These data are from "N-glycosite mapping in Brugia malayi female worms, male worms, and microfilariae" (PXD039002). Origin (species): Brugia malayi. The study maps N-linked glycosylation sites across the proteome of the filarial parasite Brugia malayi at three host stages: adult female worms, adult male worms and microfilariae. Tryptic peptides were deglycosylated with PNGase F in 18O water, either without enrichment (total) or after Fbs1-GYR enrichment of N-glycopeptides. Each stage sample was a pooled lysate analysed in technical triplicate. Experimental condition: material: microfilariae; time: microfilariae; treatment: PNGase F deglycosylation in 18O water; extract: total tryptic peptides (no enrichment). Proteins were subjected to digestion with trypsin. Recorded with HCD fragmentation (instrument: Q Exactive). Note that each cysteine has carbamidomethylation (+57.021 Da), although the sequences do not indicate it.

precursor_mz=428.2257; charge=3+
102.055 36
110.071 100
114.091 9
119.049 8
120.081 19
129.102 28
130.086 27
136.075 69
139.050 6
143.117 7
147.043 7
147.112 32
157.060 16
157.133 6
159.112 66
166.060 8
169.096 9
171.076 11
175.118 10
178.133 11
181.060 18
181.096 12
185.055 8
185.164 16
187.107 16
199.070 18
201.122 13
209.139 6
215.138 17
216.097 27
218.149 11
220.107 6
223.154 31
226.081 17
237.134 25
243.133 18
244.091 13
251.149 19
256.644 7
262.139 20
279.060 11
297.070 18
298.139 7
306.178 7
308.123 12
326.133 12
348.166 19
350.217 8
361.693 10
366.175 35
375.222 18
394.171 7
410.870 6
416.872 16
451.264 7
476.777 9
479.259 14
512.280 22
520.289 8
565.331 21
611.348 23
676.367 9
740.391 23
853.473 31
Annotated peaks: 147.112 (y1 +K); 262.139 (y2 +D); 375.222 (y3 +I); 512.280 (y4 +H); 256.644 (y4^2+); 611.348 (y5 +V); 306.178 (y5^2+); 740.391 (y6 +E); 853.473 (y7 +L); 476.777 (y8^2+ +V); 520.289 (y9^2+ +S); 244.091 (b2 +NE); 129.102 (y1-H2O); 130.086 (y1-NH3); 361.693 (y6-H2O^2+); 226.081 (b2-H2O); 216.097 (a2); 348.166 (int EVH-H2O); 350.217 (int VHI); 366.175 (int EVH); 479.259 (int LEVH); 102.055 (imm E); 110.071 (imm H)
Top hit: NESVLEVHIDK (confidence 0.99)
Molecular formula: C55H91N15O20; Monoisotopic mass: 1281.6565 Da; Error: -0.9 ppm; Share of listed intensity explained: 46%; Cleavages seen: 9 of 10; Protein: BMA-DNJ-12 (bma-dnj-12, A0A0K0JCH0); Location: 206-216; Organism: Brugia malayi